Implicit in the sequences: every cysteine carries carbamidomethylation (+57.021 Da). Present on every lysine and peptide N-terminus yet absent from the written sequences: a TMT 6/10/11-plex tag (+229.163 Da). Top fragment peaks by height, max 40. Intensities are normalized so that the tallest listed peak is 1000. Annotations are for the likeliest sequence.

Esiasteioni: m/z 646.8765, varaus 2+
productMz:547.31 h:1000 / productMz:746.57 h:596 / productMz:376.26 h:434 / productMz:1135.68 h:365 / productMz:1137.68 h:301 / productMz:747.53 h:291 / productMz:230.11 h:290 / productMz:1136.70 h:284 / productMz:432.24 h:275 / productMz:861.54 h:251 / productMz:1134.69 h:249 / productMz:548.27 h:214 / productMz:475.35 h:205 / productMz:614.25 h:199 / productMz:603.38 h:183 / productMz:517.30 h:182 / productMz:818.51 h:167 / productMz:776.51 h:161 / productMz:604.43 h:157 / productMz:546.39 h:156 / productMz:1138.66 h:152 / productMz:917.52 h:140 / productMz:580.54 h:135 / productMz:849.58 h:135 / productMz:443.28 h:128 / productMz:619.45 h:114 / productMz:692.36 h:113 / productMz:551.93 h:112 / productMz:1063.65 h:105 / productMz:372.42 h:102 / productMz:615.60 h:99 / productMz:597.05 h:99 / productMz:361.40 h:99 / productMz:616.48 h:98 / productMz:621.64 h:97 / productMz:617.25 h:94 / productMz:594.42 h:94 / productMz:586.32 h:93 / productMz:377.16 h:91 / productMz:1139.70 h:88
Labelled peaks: 376.26 -> y1, 377.16 -> y1 isotope, 432.24 -> b2, 475.35 -> y2, 546.39 -> y3, 547.31 -> b3, 548.27 -> b3 isotope, 746.57 -> y5, 747.53 -> y5 isotope, 818.51 -> b6, 861.54 -> y6, 917.52 -> b7
Possible identities:
  SDDLSAVK [0.99]
Formula: C50[13C]8H99N11[15N]2O19
Monoisotopic mass: 1291.7389 Da
Precursor mass error: -0.4 ppm
Share of listed intensity explained: 47%
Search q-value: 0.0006
Observed mass: 1291.738 Da

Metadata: The sample originates from Pelagomonas calceolata. The sample: strain: CCMP1756; material: cells; medium: Aquil synthetic seawater; mixed conditions: iron replete, deplete and resupply at high and low light, day and night, plus pooled reference; fraction: 4. Digest: trypsin. MS/MS on LTQ Orbitrap Velos, fragmentation by CID. MS2 resolution: low (0.5 m/z tolerance).